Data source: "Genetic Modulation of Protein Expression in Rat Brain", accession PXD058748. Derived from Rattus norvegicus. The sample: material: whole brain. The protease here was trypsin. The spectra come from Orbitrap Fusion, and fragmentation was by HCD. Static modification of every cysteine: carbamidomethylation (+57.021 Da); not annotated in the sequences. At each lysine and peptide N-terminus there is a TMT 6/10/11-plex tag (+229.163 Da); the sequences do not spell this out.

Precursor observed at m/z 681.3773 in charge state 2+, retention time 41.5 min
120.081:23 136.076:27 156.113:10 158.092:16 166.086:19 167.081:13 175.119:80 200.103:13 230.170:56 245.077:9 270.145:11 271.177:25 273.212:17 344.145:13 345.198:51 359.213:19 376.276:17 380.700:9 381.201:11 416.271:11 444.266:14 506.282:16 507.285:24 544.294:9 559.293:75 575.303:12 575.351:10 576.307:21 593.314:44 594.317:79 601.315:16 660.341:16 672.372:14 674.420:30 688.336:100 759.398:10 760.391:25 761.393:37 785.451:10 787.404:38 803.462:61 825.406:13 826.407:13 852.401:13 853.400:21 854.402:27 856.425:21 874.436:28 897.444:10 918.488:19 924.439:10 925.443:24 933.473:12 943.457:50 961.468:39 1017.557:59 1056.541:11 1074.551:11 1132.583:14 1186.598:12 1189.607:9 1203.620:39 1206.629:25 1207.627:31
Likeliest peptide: DVDEVSSLLR
Confidence: near certain
Modifications: only the fixed ones; Molecular formula: C55[13C]4H101N14[15N]O21; Calculated mass: 1360.7401 Da; Matched intensity: 54%; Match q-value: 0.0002; Protein match: T-complex protein 1 subunit theta (Cct8, D4ACB8)
Peak labels:
688.34 → b4
175.12 → y1
559.29 → b3
803.46 → y7
1017.56 → y9
230.17 → cleaved tag
345.20 → b1
943.46 → b7-H2O
961.47 → b7
787.40 → b5
674.42 → y6
874.44 → b6
271.18 → y2-NH3
856.43 → b6-H2O
918.49 → y8
158.09 → y1-NH3
660.34 → a4
444.27 → b2
672.37 → p-H2O++
344.15 → internal VDE
933.47 → a7
1056.54 → b8-H2O
416.27 → a2
1074.55 → b8
785.45 → y7-H2O
575.35 → y5
245.08 → internal DE